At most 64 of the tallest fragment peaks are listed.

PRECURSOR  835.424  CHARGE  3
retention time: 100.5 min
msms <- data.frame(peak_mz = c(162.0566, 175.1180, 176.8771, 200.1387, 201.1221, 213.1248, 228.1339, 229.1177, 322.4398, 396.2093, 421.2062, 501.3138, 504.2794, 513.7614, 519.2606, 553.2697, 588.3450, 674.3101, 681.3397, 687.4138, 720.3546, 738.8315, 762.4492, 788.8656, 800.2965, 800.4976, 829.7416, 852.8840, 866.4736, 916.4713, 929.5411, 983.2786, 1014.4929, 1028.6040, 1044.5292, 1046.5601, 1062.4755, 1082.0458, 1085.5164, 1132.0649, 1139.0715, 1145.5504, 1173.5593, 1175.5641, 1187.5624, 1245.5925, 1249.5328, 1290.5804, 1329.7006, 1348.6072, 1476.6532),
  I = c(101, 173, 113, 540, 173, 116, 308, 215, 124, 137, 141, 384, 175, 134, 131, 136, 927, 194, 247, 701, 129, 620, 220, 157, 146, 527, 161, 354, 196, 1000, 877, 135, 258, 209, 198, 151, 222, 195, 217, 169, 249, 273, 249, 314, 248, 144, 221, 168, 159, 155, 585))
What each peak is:
ion	m/z
y1	175.1180
y5	501.3138
y6	588.3450
y7	687.4138
y8	800.4976
y9	929.5411
y10	1028.6040
y13	1329.7006
y21^2+	1139.0715
b2	228.1339
b9	1062.4755
b10	1175.5641
b11	1290.5804
b12^2+	674.3101
b13	1476.6532
b13^2+	738.8315
b15^2+	852.8840
a2	200.1387
p-NH3^3+	829.7416
int LD-CO	201.1221
int LD	229.1177
Best match: (cam)-AVC(cam)GFHLGYLDGEVELVSGVVAR 30%

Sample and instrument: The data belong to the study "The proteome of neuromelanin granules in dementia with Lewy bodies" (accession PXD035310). Biological source: Homo sapiens. Protein cleavage by trypsin. MS/MS on Orbitrap Fusion Lumos, fragmentation by HCD.